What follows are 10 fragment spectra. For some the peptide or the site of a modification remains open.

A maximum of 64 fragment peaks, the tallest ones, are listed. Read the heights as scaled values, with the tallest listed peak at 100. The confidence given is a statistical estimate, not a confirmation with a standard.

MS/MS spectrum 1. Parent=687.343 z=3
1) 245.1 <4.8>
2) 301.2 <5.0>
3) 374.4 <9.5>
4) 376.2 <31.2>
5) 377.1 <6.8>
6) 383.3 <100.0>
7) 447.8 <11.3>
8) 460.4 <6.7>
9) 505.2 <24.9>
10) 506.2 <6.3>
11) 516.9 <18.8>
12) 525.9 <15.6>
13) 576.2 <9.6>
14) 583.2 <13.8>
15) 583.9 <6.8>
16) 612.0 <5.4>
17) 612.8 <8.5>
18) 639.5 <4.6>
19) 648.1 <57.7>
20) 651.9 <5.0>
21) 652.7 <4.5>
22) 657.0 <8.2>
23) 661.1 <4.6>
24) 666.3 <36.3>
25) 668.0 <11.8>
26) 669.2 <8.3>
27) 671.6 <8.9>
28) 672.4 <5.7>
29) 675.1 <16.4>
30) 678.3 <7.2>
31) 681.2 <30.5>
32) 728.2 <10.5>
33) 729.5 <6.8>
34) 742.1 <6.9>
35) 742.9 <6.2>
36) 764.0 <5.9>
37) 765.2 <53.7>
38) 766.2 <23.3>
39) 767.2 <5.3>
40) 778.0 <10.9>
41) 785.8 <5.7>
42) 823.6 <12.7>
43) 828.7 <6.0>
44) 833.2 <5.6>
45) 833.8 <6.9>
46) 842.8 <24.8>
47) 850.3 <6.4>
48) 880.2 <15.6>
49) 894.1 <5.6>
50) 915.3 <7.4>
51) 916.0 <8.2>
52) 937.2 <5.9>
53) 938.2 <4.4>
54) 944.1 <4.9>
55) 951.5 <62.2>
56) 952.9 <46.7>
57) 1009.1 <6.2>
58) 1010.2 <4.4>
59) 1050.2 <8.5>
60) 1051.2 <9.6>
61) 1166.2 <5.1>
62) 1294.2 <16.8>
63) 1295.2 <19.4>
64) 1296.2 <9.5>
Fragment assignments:
mz,ion
383.3,y4²⁺
648.1,b9²⁺
765.2,y4
376.2,y1
505.2,y2 or y6²⁺
842.8,b12²⁺
766.2,y4 iso1
1294.2,b9
525.9,b7²⁺
583.2,b8²⁺
668.0,y3
447.8,y5²⁺
778.0,b11²⁺
1050.2,b7
377.1,y1 iso1
937.2,b6
894.1,y5
938.2,b6 iso1
Putative peptide: (+229.16)-MWSESSLDEPYEK(+229.16) via the M+1 peak
ID confidence: 99%
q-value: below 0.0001
From protein: FERM domain-containing protein 4A (Frmd4a, Q8BIE6)
Stretches of unproven order: M1-S6

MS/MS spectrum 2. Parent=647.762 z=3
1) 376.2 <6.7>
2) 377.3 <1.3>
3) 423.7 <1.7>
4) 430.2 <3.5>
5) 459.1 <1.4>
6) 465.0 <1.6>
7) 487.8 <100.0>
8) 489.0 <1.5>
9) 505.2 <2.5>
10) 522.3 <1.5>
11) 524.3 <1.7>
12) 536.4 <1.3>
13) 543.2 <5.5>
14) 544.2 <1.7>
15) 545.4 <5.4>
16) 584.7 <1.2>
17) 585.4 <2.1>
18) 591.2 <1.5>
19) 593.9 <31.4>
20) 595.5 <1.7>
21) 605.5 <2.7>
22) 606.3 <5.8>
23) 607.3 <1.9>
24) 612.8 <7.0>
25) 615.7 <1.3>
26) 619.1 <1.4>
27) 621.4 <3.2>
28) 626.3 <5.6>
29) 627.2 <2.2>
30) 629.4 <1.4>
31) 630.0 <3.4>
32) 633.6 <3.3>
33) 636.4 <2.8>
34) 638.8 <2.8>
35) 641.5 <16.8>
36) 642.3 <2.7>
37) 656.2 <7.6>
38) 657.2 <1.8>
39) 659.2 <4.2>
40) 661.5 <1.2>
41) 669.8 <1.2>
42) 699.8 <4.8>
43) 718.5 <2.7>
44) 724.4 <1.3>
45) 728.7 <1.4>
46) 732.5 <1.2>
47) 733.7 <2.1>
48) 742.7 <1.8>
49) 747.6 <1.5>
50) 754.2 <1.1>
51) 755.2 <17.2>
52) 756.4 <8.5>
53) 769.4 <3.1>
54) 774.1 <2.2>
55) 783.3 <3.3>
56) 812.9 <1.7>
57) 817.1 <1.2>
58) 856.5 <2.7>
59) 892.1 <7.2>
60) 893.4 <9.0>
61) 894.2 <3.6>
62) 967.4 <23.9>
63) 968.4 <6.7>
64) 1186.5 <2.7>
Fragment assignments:
mz,ion
487.8,y5²⁺
593.9,y7²⁺
967.4,b7
755.2,b5
641.5,parent-H2O³⁺
656.2,b4
376.2,y1
968.4,b7 iso1
543.2,b3
545.4,y6²⁺
699.8,y9²⁺
430.2,b2
783.3,b11²⁺
1186.5,y7
657.2,b4 iso1
544.2,b3 iso1
377.3,y1 iso1
Putative peptide: (+229.16)-SLLLVPN(+0.98)GALK(+229.16)K(+229.16)
ID confidence: 99%
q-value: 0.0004
From protein: COMM domain-containing protein 7 (Commd7, Q8BG94)
Stretches of unproven order: S1-L2, G8-K11

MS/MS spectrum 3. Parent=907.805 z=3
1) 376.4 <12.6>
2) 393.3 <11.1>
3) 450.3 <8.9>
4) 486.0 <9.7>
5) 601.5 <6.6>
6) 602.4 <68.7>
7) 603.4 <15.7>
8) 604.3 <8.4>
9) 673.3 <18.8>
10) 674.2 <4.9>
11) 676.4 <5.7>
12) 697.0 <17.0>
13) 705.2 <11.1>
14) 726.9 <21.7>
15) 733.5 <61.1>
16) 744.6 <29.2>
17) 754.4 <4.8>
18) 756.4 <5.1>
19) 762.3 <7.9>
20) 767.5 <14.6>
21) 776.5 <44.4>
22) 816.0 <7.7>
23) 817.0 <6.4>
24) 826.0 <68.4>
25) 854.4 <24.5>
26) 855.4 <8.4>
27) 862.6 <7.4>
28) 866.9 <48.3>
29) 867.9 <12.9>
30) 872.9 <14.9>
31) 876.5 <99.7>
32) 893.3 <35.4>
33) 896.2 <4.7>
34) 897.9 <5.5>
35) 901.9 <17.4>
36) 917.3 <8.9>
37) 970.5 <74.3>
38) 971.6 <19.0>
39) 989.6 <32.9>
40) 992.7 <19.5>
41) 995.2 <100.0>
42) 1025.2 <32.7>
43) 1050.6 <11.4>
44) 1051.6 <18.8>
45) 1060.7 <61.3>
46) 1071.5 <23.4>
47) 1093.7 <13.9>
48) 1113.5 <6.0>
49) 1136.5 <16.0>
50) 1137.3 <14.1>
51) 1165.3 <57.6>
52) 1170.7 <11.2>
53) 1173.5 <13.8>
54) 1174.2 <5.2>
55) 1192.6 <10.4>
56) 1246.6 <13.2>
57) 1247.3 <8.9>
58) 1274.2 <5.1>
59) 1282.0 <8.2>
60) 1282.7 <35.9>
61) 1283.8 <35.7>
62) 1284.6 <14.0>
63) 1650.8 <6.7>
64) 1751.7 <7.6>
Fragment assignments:
mz,ion
995.2,y17²⁺
876.5,b15²⁺
970.5,y7
602.4,y3
826.0,b14²⁺
1060.7,b19²⁺
733.5,b5
1165.3,y21²⁺
776.5,b13²⁺
989.6,b17²⁺
1025.2,b18²⁺
744.6,y5
854.4,y14²⁺
1071.5,y8
726.9,b12²⁺
971.6,y7 iso1
673.3,y4
1051.6,b19-H2O²⁺
901.9,parent-H2O³⁺
1136.5,y20²⁺
603.4,y3 iso1
767.5,b13-H2O²⁺
1173.5,b21²⁺
376.4,y1
1050.6,y18-H2O²⁺
1170.7,y9
393.3,b1
486.0,y7²⁺
450.3,b2
917.3,b7
1751.7,b15
1650.8,b14
1113.5,b9
676.4,b11²⁺
674.2,y4 iso1
Putative peptide: (+229.16)-YGPGEPSPVSETVVTPEAAPEK(+229.16) with a sodium ion in place of a proton (+21.982 Da) (unlocalised)
ID confidence: 90%
From protein: Neural cell adhesion molecule L1 (L1cam, Q6PGJ3)

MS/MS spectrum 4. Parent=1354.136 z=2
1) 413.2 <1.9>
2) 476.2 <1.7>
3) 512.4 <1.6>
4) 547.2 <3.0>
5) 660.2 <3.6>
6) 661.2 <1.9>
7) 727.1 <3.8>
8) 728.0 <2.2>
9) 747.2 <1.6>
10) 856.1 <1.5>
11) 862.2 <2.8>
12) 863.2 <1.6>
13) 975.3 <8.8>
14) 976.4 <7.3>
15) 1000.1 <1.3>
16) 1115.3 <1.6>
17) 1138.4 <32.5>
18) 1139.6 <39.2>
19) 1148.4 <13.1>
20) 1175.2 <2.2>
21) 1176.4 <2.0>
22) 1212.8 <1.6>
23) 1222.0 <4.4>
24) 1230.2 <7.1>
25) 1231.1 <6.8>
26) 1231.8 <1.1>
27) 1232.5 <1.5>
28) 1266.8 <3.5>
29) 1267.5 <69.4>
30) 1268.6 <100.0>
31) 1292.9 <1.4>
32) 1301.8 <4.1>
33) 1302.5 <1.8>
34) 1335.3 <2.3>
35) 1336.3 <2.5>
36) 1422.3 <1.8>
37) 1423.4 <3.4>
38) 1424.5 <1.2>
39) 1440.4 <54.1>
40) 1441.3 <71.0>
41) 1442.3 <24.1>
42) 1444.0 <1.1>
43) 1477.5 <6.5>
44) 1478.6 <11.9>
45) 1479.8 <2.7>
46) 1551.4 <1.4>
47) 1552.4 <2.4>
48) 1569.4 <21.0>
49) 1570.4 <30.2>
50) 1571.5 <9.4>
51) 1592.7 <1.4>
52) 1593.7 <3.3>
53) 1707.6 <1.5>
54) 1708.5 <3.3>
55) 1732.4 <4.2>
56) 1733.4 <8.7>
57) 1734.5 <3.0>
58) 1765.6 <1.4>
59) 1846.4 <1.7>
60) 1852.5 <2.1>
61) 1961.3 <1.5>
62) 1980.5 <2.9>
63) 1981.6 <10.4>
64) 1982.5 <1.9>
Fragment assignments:
mz,ion
1267.5,b9
1440.4,y13
1138.4,b8
1569.4,y14
975.3,b7
1230.2,y11
1231.1,y11 iso1
1477.5,b11
1732.4,y15
727.1,y6
660.2,b4
1423.4,y13-NH3
547.2,b3
862.2,b6
1552.4,y14-NH3
728.0,y6 iso1
661.2,b4 iso1
863.2,b6 iso1
747.2,b5
1115.3,y10
856.1,y7
1592.7,b12
1551.4,y14-H2O
1424.5,y13-NH3 iso1
Putative peptide: (+229.16)-FVAISDLYEPIDDGSESQVFC(+57.02)S
ID confidence: 99%
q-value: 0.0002
From protein: Rab GDP dissociation inhibitor alpha (Gdi1, P50396)
Stretches of unproven order: F1-A3, P10-I11, D13-S15, S17-S22

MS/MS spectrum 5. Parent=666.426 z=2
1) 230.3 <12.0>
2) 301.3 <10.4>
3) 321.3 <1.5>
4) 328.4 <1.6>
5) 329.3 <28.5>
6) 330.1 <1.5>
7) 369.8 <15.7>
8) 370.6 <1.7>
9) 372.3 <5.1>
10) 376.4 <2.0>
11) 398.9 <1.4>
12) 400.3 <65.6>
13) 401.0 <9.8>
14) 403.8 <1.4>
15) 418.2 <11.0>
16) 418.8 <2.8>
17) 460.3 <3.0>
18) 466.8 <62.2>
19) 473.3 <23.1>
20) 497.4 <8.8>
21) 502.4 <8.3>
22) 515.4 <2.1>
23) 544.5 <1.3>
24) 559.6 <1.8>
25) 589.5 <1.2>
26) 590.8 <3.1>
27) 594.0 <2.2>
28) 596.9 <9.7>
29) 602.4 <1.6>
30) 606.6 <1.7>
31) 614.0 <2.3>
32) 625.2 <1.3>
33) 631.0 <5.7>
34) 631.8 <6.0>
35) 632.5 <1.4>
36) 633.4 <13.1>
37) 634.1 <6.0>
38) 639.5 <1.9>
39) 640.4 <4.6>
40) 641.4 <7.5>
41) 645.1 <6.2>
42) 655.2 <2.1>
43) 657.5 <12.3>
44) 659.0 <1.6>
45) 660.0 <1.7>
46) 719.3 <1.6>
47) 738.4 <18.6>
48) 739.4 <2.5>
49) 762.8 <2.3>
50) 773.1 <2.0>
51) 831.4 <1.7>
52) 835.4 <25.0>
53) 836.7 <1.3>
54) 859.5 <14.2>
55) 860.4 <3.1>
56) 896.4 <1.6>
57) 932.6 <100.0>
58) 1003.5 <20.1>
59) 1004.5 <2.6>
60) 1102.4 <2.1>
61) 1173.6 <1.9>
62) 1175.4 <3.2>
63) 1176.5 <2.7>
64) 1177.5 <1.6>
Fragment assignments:
mz,ion
932.6,y7
400.3,b2
466.8,y7²⁺
329.3,b1
835.4,y6
473.3,y2
1003.5,y8
738.4,y5
369.8,y5²⁺
859.5,b7
657.5,parent-H2O²⁺
418.2,y6²⁺
301.3,a1
497.4,b3
502.4,y8²⁺
641.4,y4
372.3,a2
860.4,b7 iso1
1004.5,y8 iso1
739.4,y5 iso1
376.4,y1
Putative peptide: (+229.16)-VAPPPPAPK(+229.16)
ID confidence: 99%
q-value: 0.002
From protein: Arf-GAP with GTPase, ANK repeat and PH domain-containing protein 2 (Agap2, Q3UHD9)
Stretches of unproven order: P6-A7

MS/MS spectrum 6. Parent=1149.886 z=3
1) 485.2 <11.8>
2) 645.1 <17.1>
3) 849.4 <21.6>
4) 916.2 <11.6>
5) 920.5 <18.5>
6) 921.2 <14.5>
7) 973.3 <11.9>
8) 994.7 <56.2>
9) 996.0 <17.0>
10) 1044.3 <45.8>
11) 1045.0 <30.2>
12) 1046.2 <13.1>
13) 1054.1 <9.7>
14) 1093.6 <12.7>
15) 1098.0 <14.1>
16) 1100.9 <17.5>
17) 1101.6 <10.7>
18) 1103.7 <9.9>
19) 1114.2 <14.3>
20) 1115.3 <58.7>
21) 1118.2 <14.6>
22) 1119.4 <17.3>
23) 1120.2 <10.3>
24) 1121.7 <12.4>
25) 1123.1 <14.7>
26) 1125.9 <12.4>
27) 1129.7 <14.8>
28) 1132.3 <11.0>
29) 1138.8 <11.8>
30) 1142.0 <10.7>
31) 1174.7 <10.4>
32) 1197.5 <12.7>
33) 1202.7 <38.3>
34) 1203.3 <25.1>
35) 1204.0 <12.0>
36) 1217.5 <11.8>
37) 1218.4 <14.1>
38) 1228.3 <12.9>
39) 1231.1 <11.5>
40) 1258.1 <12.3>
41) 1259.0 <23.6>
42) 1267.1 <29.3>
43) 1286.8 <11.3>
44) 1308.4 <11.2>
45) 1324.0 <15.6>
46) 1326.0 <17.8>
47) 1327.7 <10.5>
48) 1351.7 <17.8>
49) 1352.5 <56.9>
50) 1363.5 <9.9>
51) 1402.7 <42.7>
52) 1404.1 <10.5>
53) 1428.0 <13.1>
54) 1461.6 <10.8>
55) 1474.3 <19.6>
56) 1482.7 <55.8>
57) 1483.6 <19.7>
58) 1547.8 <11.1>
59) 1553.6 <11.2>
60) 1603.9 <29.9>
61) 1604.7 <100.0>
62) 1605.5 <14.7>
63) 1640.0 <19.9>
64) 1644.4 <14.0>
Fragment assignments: -
Putative peptide: unassigned

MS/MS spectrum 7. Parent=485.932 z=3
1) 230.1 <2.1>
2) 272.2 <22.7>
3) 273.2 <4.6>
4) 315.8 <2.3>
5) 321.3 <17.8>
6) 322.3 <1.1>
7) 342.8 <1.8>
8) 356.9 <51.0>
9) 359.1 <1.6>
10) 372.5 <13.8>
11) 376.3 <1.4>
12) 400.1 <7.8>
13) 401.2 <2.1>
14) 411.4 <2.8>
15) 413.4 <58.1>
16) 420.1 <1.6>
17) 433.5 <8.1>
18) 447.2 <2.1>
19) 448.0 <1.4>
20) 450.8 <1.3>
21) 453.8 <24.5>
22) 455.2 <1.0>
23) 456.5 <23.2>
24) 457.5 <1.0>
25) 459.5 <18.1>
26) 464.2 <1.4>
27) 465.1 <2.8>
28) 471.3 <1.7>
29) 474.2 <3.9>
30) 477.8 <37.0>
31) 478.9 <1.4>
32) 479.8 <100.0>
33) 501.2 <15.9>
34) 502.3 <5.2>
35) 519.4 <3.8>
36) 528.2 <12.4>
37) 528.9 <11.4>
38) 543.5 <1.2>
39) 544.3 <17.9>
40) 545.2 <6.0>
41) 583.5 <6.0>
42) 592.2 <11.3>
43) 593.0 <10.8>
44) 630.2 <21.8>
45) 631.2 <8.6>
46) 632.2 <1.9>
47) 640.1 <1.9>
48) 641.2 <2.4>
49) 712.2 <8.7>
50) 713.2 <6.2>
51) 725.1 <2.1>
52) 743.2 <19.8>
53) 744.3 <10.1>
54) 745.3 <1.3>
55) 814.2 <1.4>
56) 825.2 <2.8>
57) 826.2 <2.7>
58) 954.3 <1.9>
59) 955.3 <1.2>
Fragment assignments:
mz,ion
479.8,parent-H2O³⁺
413.4,b6²⁺
356.9,b5²⁺
477.8,b7²⁺
456.5,y8²⁺
272.2,y2
630.2,y5
743.2,y6
544.3,b3
321.3,b4²⁺
501.2,y4
372.5,y6²⁺
528.2,b8²⁺
592.2,b9²⁺
744.3,y6 iso1
712.2,b5
631.2,y5 iso1
400.1,y3
545.2,b3 iso1
583.5,b9-H2O²⁺
502.3,y4 iso1
519.4,b8-H2O²⁺
641.2,b4
315.8,y5²⁺
447.2,y8-H2O²⁺
401.2,y3 iso1
Putative peptide: (+229.16)-DAQPALETQPR via the M+1 peak
ID confidence: 99%
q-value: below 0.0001
From protein: Soluble lamin-associated protein of 75 kDa (Fam169a, Q5XG69)
Stretches of unproven order: D1-Q3, P10-R11

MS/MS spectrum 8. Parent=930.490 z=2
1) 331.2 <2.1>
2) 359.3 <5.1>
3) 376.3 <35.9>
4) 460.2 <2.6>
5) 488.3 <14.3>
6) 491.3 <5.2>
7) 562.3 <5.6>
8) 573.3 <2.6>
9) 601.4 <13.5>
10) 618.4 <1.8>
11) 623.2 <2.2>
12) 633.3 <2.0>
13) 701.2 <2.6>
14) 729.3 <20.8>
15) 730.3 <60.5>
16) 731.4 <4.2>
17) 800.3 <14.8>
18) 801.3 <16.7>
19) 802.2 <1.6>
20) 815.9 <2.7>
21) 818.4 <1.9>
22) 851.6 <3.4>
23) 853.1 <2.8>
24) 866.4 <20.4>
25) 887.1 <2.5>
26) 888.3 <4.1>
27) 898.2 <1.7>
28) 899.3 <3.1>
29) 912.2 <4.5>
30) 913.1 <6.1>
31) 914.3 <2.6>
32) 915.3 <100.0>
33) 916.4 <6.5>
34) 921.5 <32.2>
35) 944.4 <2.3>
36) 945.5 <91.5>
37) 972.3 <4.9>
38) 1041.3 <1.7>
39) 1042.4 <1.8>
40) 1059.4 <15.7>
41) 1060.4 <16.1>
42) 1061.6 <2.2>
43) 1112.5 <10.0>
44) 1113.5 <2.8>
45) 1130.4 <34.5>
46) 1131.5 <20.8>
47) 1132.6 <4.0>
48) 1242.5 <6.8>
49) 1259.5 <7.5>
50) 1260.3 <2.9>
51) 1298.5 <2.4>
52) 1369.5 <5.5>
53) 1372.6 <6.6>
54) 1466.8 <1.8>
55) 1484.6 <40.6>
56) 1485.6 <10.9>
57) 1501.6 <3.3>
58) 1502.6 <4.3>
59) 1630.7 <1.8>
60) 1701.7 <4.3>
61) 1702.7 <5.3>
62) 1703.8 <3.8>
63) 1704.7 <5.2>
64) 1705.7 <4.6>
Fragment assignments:
mz,ion
915.3,b6
945.5,y8
730.3,y5
1484.6,b13
376.3,y1
1130.4,b9
921.5,parent-H2O²⁺
1131.5,y10
729.3,b4
801.3,y6
1060.4,y9
1059.4,b8
800.3,b5
488.3,b2
601.4,b3
1485.6,b13 iso1
1112.5,b9-H2O
1259.5,y11
1242.5,y11-NH3
1372.6,y12
916.4,b6 iso1
562.3,y3
1369.5,b12
491.3,y2
972.3,b7
731.4,y5 iso1
888.3,y7
1132.6,y10 iso1
1501.6,y13
1260.3,y11 iso1
460.2,a2
701.2,a4
573.3,a3
1298.5,b11
944.4,a7
1061.6,y9 iso1
331.2,a1
633.3,y4
1041.3,b8-H2O
802.2,y6 iso1
Putative peptide: (+229.16)-EELQAN(+0.98)GSAPAADK(+229.16)
ID confidence: 99%
From protein: Myristoylated alanine-rich C-kinase substrate (Marcks, P26645)
Stretches of unproven order: none

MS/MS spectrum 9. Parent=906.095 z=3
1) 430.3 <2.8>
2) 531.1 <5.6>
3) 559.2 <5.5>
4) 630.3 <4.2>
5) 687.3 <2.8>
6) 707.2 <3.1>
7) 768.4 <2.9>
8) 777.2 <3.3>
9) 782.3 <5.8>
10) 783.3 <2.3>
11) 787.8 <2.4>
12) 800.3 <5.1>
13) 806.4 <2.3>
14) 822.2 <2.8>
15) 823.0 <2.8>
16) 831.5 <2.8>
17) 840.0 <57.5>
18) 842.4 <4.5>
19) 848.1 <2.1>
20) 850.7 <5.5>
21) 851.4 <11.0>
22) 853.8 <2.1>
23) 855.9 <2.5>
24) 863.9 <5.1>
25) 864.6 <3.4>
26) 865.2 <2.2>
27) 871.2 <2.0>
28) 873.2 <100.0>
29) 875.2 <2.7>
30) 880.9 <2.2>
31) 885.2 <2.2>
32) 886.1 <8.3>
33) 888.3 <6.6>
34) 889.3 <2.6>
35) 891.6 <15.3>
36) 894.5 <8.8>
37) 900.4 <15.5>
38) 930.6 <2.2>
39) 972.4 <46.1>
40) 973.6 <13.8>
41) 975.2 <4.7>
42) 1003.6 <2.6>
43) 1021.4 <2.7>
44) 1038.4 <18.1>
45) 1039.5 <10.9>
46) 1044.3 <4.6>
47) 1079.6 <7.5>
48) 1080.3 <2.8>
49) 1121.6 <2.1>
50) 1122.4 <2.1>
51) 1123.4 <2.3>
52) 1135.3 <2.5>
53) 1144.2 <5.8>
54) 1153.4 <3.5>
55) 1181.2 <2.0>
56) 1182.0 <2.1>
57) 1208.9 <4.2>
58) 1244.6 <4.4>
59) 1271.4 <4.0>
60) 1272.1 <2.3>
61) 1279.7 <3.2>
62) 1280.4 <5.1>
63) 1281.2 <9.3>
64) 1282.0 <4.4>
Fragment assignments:
mz,ion
873.2,y16²⁺
840.0,b14²⁺
972.4,b8
1038.4,y10
900.4,parent-H2O³⁺
973.6,b8 iso1
1039.5,y10 iso1
1079.6,y21²⁺
1144.2,y22²⁺
531.1,a3
559.2,b3
800.3,b6
630.3,b4
1153.4,y11
768.4,y7
687.3,b5
430.3,b2
1121.6,b20²⁺
Putative peptide: (+229.16)-AEEAGIGDTPNQEDQAAGHVTQAR + a sodium ion in place of a proton (+21.982 Da) (site open)
ID confidence: 90%

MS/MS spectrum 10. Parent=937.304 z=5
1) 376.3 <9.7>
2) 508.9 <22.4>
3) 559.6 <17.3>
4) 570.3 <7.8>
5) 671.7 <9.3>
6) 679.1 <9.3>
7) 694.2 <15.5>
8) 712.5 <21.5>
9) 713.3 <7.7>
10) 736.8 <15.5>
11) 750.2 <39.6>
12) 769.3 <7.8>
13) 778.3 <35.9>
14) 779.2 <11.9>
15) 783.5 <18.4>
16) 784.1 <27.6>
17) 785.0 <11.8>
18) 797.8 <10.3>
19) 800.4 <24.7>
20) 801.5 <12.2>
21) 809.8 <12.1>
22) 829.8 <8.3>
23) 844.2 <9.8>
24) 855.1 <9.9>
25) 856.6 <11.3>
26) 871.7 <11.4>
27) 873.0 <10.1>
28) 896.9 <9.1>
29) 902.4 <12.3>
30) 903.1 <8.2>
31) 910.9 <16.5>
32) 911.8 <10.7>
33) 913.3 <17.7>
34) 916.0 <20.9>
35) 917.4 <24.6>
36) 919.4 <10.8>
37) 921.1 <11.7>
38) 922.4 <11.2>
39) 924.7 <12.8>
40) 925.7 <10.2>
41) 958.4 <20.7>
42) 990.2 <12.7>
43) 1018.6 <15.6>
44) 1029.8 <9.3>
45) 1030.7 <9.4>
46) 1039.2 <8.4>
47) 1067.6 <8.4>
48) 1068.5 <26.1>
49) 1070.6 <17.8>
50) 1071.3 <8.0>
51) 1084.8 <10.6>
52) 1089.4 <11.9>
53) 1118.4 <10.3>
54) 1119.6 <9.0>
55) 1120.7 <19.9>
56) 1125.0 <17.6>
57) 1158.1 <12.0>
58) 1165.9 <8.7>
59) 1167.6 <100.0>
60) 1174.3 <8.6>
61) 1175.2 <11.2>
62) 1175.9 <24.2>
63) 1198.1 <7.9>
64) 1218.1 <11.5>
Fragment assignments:
mz,ion
1167.6,y17²⁺
1068.5,b7-H2O or b17²⁺
800.4,b12²⁺
508.9,y4²⁺
559.6,y5²⁺
1018.6,b16²⁺
1218.1,y18²⁺
1175.2,b19²⁺
376.3,y1
Putative peptide: (+229.16)-GDVVC(+57.02)YYGNRGEPEPIVLTPGTYGLSNALLETPWK(+229.16)K(+229.16) via the M+1 peak
ID confidence: 80%
Other contenders: (+229.16)-GDVVC(+57.02)YYGNRGEPEPIVLTPGTYGLSN(+0.98)ALLETPWK(+229.16)K(+229.16) 5%
Either deamidation, or the instrument picked a heavier isotope.
From protein: Transport and Golgi organization 2 homolog (Tango2, P54797)

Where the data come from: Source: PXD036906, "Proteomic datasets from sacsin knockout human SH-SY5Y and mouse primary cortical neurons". The biological source of the sample is Mus musculus. Proteins were proteolysed with trypsin. Fragmentation used: CID. Expect fragment mass errors of up to 0.5 m/z.